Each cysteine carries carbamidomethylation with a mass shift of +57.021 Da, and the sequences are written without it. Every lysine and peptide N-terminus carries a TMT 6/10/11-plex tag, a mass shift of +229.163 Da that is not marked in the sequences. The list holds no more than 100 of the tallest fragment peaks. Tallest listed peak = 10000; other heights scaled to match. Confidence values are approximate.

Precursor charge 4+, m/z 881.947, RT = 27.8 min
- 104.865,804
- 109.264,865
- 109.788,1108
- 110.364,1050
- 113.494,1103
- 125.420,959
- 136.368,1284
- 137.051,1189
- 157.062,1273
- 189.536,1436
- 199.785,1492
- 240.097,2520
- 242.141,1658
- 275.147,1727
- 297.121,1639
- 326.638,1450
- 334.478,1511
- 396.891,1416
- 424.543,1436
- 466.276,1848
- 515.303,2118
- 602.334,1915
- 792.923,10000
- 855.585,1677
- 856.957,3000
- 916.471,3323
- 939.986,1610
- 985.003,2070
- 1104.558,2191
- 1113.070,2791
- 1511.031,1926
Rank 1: GLN[Deamidated]SWQQQQQQQQQPQQQQQQPRPPPR
Confidence: 0.85
Runners-up: something unlisted 0.15
Modified residues: deamidation on N3
Calculated monoisotopic mass: 3523.7620 Da
Explained intensity: 48%
Backbone bonds with an ion: 8 of 26
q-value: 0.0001
From protein: Tensin 1 (TNS1, A0ABI7Y9K7)
Measured neutral mass: 3523.759 Da
Residues whose order the peaks leave open: G1-N3, W5-Q6, P15-R23, P24-R27
Peaks accounted for: y13++ 792.923, b6 916.471, y14++ 856.957, y18++ 1113.070, y18-NH3++ 1104.558, b3 515.303, y16++ 985.003, b4 602.334, y4 466.276

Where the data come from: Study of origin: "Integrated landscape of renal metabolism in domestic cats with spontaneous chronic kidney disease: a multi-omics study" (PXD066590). Species sampled: Felis catus. Recorded for this sample: material: kidney medulla. Proteolysis: trypsin. Spectrometer: Orbitrap Fusion Lumos.